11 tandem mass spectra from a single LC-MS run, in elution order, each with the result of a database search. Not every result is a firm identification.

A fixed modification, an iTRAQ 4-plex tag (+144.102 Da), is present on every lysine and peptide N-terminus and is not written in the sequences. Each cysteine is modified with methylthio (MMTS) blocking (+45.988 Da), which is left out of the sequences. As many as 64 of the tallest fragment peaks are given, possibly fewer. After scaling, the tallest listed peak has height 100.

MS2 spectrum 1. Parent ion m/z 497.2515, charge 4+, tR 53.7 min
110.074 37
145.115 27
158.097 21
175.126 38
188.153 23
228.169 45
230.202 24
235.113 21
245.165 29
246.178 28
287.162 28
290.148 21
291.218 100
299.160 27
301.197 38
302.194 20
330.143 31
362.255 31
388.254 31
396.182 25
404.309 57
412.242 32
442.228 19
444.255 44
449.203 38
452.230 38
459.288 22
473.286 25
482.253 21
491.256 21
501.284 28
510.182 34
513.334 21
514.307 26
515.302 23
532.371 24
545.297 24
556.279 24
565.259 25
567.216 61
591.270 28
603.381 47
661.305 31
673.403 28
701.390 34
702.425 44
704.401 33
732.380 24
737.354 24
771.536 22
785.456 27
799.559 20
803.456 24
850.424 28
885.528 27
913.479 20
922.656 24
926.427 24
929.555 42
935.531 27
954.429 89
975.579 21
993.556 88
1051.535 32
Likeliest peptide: unknown

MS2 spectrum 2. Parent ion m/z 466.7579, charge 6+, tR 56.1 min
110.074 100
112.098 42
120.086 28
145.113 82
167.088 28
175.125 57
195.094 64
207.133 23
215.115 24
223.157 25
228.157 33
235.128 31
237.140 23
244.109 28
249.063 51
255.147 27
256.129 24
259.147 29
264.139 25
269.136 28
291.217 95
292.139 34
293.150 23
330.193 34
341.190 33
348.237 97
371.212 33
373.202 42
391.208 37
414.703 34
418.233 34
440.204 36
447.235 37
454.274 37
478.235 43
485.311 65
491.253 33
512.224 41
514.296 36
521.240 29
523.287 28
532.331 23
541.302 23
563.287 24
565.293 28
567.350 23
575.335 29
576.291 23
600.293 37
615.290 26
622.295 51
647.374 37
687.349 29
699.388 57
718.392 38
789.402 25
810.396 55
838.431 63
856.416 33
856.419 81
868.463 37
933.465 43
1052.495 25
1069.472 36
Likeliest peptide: unidentified

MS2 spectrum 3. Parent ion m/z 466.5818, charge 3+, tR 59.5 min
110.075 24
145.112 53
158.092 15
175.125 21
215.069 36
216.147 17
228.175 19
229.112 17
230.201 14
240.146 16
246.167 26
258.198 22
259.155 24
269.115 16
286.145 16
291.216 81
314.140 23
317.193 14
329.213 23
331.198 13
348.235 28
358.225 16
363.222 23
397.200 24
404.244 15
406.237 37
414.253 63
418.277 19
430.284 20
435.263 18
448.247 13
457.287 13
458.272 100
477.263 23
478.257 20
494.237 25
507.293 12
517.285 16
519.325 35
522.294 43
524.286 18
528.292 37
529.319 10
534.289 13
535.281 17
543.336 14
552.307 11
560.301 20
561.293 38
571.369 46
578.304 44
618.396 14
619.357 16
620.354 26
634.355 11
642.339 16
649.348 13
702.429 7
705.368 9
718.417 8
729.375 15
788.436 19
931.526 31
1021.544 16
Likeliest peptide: ATISSDSFPGK
How sure: 30%
Other contenders: another sequence or form (prob. 70%)
Peak annotations: 216.147 -> b1, 291.216 -> y1, 317.193 -> b2, 331.198 -> y5-H2O^2+, 348.235 -> y2, 430.284 -> b3

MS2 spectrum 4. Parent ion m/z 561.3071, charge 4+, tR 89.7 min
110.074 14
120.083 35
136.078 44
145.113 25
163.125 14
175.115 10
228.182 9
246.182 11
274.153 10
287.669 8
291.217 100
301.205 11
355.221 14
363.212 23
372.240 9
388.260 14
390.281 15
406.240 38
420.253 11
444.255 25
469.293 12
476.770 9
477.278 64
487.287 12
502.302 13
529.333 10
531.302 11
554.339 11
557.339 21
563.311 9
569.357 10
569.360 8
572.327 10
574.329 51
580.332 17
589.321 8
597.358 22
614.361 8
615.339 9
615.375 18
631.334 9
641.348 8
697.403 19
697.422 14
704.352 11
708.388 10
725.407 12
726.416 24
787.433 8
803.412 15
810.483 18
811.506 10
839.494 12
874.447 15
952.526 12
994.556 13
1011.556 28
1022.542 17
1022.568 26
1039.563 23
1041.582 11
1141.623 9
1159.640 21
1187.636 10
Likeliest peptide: not identified

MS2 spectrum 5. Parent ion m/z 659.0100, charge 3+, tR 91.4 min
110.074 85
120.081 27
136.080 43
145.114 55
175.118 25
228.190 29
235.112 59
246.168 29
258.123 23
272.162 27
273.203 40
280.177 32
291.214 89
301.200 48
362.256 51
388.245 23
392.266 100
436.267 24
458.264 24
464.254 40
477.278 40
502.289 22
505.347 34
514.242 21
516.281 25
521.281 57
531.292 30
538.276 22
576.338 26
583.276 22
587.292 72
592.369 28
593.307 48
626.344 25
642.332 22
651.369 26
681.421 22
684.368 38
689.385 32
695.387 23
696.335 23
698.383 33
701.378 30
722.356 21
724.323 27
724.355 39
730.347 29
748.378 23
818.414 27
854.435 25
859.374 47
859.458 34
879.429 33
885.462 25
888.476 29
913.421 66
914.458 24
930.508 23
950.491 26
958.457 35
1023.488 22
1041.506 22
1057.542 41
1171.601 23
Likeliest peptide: unidentified

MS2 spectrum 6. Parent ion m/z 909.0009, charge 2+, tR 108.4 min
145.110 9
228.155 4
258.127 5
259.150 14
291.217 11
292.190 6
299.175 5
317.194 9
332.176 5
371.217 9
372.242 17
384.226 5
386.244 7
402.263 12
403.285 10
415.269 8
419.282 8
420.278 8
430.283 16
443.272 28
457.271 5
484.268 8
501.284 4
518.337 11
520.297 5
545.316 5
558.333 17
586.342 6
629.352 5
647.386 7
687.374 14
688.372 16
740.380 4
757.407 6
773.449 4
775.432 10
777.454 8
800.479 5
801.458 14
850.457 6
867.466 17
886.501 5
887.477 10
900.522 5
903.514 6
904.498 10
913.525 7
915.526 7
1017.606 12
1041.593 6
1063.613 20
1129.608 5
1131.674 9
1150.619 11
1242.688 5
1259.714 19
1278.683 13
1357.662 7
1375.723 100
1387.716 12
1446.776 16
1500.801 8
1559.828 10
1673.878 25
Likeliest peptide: unassigned

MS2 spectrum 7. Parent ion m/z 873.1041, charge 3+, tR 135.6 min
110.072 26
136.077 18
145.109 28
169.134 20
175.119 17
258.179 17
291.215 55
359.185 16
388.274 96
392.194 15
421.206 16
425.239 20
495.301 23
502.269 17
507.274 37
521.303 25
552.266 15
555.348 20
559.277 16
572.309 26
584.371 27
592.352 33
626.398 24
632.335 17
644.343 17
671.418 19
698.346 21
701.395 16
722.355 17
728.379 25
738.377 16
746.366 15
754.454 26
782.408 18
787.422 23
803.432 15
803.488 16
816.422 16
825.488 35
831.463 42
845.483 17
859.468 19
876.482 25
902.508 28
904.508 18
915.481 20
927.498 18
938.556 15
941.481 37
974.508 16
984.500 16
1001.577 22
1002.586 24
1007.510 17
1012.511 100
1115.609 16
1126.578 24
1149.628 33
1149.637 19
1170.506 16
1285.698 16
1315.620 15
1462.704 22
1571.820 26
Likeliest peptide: unassigned

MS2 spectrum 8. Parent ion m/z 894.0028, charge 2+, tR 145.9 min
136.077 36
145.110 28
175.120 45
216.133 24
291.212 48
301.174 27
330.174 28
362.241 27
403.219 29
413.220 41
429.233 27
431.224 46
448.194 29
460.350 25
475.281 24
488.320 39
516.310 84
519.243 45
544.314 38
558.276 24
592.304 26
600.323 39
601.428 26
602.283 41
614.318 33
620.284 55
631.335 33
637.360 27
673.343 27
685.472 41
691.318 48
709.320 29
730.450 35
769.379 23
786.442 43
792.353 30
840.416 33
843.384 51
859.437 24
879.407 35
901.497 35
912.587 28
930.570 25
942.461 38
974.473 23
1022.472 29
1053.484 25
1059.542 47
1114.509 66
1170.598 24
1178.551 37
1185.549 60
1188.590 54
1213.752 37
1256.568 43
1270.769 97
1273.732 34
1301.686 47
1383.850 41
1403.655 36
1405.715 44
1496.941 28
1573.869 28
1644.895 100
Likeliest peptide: GRAVDDVISTLLLDR
How sure: 25%
Other contenders: GVISVTANAAPRLM[+15.9949]AR (prob. 20%); another sequence or form (prob. 55%)
Peak annotations, assuming the first: 145.110 -> whole tag, 175.120 -> y1, 429.233 -> b7^2+, 516.310 -> y4, 730.450 -> y6, 930.570 -> y8

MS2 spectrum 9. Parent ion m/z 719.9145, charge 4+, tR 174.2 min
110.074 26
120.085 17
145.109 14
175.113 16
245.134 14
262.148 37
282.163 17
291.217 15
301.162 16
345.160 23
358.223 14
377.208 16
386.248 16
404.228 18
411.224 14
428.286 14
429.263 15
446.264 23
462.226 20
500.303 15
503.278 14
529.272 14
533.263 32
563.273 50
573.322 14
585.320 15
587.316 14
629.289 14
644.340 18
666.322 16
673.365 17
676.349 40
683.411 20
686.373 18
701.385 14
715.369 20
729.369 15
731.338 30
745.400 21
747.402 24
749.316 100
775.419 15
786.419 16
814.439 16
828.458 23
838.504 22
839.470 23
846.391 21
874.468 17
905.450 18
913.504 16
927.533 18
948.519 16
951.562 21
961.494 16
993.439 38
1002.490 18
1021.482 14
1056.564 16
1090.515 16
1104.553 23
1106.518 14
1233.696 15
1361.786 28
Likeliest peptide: not identified

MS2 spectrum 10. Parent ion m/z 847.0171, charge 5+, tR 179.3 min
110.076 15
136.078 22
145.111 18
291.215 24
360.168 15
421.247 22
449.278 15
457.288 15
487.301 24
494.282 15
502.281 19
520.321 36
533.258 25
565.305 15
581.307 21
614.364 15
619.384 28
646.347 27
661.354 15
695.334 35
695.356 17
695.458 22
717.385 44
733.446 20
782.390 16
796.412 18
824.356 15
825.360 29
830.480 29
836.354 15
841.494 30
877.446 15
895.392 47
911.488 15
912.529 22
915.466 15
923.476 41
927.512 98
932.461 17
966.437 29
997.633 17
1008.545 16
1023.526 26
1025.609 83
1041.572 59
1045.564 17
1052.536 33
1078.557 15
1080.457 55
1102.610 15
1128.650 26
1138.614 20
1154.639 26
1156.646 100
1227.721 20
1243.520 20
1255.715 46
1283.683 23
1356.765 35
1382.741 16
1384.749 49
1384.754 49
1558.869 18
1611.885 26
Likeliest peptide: no peptide assigned

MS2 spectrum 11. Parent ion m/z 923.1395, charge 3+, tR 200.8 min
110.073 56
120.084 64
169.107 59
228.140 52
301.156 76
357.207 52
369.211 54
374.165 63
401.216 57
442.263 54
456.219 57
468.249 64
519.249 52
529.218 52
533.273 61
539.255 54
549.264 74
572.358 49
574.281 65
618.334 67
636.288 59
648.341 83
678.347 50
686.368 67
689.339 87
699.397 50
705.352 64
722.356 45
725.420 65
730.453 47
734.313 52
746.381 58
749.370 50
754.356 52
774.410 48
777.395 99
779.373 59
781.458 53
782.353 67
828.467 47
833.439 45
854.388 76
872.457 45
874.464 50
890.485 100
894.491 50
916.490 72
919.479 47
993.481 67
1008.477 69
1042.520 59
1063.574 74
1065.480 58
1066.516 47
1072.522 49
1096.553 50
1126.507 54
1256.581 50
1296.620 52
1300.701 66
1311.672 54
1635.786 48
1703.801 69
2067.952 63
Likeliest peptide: unassigned

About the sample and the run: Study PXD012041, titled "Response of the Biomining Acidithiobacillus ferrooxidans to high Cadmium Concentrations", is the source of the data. The sample derives from Acidithiobacillus ferrooxidans ATCC 53993. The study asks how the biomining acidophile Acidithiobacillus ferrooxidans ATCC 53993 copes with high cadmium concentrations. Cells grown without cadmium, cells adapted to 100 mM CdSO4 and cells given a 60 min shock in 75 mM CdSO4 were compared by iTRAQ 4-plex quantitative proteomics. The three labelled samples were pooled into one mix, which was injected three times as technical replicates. Experimental condition: strain: ATCC 53993; material: cells; itraq mix: control (114), adapted to 100 mM CdSO4 (115), 60 min shock in 75 mM CdSO4 (116). Digestion was done with trypsin. Data were collected on TripleTOF 5600.